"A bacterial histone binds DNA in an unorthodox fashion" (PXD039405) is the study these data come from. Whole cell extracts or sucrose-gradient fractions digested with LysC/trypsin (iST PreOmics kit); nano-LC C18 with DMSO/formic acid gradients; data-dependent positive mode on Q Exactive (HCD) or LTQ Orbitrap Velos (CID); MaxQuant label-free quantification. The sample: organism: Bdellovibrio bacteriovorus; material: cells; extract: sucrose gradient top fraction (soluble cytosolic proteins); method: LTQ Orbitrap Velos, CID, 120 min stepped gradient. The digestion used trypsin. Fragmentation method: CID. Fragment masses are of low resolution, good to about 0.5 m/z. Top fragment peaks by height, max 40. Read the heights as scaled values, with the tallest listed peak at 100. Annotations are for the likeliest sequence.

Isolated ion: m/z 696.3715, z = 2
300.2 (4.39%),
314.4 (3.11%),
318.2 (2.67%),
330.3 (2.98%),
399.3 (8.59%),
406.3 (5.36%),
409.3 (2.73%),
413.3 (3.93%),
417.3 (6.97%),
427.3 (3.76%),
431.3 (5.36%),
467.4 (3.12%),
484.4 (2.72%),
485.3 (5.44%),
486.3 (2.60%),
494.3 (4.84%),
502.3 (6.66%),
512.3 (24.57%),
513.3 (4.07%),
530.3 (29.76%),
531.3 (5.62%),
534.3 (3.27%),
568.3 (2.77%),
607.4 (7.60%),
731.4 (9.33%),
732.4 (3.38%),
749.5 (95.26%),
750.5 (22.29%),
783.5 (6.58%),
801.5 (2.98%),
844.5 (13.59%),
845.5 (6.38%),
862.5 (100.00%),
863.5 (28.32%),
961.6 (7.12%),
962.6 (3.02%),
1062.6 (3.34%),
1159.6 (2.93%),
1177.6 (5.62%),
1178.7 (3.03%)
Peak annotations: 406.3 = y4 | 534.3 = y5 | 749.5 = y8 | 862.5 = y9 | 961.6 = y10 | 1062.6 = y11 | 1177.6 = y12 | 330.3 = b3 | 431.3 = b4 | 530.3 = b5 | 801.5 = b8 | 731.4 = y8-H2O | 844.5 = y9-H2O | 1159.6 = y12-H2O | 413.3 = b4-H2O | 512.3 = b5-H2O | 783.5 = b8-H2O | 502.3 = a5 | 531.3 = b5 isotope | 750.5 = y8 isotope | 863.5 = y9 isotope | 962.6 = y10 isotope | 1178.7 = y12 isotope
Proposed sequence: ITDTVIGTGQTASK
Estimated confidence: confident, 99%
Modified residues: none | Molecular formula: C58H102N16O23 | Calculated monoisotopic mass: 1390.7304 Da | Share of listed intensity explained: 84% | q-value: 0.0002 | From protein: Peptidyl-prolyl cis-trans isomerase (B9G79_09580, A0A1Z3N8M7) | Taxon: Bdellovibrio bacteriovorus | Measured neutral mass: 1390.728 Da | Stretches of unproven order: I1-T2, G7-T8, T11-K14